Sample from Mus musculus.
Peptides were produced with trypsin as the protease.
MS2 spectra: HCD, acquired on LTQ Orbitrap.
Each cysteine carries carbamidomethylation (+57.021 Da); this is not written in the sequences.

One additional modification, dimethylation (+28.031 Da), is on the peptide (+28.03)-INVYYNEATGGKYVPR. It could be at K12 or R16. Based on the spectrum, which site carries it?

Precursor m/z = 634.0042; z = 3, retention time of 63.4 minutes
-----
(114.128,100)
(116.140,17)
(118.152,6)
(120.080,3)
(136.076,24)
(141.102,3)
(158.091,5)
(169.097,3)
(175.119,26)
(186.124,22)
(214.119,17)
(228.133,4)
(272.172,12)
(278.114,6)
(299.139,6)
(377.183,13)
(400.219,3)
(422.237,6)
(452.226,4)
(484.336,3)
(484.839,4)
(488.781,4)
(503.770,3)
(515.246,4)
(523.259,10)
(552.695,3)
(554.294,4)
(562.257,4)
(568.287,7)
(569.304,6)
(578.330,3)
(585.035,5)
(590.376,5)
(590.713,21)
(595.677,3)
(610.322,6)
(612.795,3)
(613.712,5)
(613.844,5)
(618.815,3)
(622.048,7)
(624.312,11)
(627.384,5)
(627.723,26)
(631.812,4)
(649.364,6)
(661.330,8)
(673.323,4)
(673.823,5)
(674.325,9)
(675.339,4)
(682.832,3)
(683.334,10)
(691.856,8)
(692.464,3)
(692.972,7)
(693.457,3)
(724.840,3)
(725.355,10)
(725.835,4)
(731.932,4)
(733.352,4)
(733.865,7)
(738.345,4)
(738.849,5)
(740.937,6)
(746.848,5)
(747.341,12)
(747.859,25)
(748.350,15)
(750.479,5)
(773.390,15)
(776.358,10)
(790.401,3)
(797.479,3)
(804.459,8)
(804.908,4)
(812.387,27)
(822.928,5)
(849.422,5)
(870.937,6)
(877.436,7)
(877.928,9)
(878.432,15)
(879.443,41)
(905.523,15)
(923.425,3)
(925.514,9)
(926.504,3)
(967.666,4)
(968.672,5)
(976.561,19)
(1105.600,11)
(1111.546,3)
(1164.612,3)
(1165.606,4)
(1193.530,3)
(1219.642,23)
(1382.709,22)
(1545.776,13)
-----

The modification is on K12: (+28.03)-INVYYNEATGGK(+28.03)YVPR. The fragment evidence, y1 at 175.119 and y2 at 272.172, agrees with K12 but not with R16.

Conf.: 90%
Assignments: 114.128 [a1], 136.076 [immonium Y], 158.091 [y1-NH3], 175.119 [y1], 186.124 [y3^2+], 272.172 [y2], 377.183 [internal-NVY], 488.781 [y9^2+], 610.322 [y11^2+], 675.339 [b12-NH3^2+], 691.856 [y12^2+], 773.390 [y13^2+], 822.928 [y14^2+], 870.937 [y15-H2O^2+], 905.523 [y8], 976.561 [y9], 1105.600 [y10], 1219.642 [y11], 1382.709 [y12], 1545.776 [y13]